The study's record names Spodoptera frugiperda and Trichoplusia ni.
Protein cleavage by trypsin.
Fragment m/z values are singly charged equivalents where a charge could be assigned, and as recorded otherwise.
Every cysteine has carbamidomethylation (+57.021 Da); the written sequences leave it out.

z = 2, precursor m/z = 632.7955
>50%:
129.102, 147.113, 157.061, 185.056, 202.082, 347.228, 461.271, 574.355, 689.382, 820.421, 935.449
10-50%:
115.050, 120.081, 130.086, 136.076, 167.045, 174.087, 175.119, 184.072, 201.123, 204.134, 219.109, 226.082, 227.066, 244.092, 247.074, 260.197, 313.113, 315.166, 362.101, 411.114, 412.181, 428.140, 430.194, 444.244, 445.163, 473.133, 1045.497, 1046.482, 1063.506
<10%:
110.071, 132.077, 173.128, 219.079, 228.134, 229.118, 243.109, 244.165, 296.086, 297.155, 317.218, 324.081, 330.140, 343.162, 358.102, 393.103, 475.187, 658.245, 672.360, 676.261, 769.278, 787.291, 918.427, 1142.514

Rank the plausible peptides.
SNQDMDLNSLK - high, 99%

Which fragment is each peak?
129.102  y1-H2O
130.086  y1-NH3
147.113  y1
173.128  int. SL-CO
174.087  a2
184.072  b2-H2O
185.056  b2-NH3
201.123  int. SL
202.082  b2
219.079  int. DM-CO
228.134  int. LN
229.118  int. DL
243.109  int. NQ
244.092  int. QD
247.074  int. DM
260.197  y2
297.155  int. LNS-H2O
313.113  b3-NH3
315.166  int. LNS
330.140  b3
343.162  int. DLN
347.228  y3
362.101  int. DMD
428.140  b4-NH3
430.194  int. DLNS
444.244  y4-NH3
445.163  b4
461.271  y4
475.187  int. DMDL
574.355  y5
672.360  y6-NH3
689.382  y6
787.291  b7-NH3
820.421  y7
918.427  y8-NH3
935.449  y8
1045.497  y9-H2O
1046.482  y9-NH3
1063.506  y9